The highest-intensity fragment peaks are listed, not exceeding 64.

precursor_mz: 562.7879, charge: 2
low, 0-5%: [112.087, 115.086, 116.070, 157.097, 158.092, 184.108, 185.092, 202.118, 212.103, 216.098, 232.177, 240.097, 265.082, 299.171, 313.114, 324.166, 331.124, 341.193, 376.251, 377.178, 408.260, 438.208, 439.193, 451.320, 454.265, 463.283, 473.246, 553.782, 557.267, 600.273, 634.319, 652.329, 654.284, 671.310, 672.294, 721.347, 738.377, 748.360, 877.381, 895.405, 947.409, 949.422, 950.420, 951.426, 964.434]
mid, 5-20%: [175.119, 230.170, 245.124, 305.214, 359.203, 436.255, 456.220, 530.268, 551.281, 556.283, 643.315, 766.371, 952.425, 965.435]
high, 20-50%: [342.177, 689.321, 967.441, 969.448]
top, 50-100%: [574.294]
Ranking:
1. (+304.21)-MN(+0.98)TNPSR, secure
Modified residues: a TMTpro tag on the N-terminus and deamidation on N2; Formula: C39[13C]7H78N12[15N]2O16S; Calculated mass: 1123.5616 Da; Precursor error: -0.4 ppm; Intensity explained: 67%; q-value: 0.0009; Precursor neutral mass: 1123.561 Da; Residues whose order the peaks leave open: P5-S6
Matched peaks:
- 112.09: Imm-R-NH3
- 157.10: int PS-CO
- 158.09: y1-NH3
- 175.12: y1
- 184.11: int NP-CO
- 185.09: int PS
- 212.10: int NP
- 216.10: int TN
- 245.12: y2-NH3
- 305.21: intact tag
- 313.11: int N(+0.98)TN-H2O
- 331.12: int N(+0.98)TN
- 341.19: y3-H2O
- 342.18: y3-NH3
- 359.20: y3
- 408.26: a1
- 436.26: b1
- 456.22: y4-NH3
- 473.25: y4
- 551.28: b2
- 553.78: parent-H2O++
- 556.28: y5-H2O
- 557.27: y5-NH3
- 574.29: y5
- 634.32: b3-H2O
- 652.33: b3
- 671.31: y6-H2O
- 672.29: y6-NH3
- 689.32: y6
- 738.38: a4
- 748.36: b4-H2O
- 766.37: b4

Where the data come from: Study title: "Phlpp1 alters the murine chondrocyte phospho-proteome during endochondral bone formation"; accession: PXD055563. The material is from Mus musculus. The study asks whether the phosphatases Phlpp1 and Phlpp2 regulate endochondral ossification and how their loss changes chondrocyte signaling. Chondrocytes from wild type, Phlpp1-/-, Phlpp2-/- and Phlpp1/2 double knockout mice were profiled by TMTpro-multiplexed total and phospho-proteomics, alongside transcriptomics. The sample: material: chondrocytes; extract: total protein (unenriched); fraction: 07. The proteins underwent trypsin digestion. Data acquired on Orbitrap Fusion Lumos.